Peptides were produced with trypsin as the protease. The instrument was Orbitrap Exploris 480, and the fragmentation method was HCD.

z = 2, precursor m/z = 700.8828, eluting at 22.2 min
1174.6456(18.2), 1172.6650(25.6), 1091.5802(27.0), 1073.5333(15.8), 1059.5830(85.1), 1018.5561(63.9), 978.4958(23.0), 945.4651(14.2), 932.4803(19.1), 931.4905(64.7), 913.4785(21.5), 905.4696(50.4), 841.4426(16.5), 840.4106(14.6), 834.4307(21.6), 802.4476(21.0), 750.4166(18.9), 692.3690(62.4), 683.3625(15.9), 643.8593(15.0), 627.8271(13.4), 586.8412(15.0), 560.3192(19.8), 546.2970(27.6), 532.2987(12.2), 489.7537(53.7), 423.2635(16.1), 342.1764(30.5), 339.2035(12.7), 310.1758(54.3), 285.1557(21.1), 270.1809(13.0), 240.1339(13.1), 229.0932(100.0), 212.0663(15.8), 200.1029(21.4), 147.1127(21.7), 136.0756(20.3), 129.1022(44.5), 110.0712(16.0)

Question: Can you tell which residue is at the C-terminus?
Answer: Lysine, written K.

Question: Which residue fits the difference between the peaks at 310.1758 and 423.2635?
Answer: The gap equals 113.0877 and corresponds to leucine or isoleucine (L/I), which has a residue mass of 113.0841.

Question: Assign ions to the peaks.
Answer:
110.0712 imm(H)
129.1022 y1-H2O
136.0756 imm(Y)
147.1127 y1
212.0663 b2-NH3
229.0932 b2
310.1758 y2
342.1764 b3
423.2635 y3
489.7537 b8^2
546.2970 b9^2
560.3192 y4
586.8412 y9^2
627.8271 b10^2
643.8593 y10^2
692.3690 precursor-NH3^2
802.4476 y6
841.4426 b7
913.4785 y7-H2O
931.4905 y7
978.4958 b8
1059.5830 y8
1091.5802 b9
1172.6650 y9

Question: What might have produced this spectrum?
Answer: NNIKELEHLYK 99%

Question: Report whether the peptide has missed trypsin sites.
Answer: The missed-cleavage count is 1, with no cut after K4.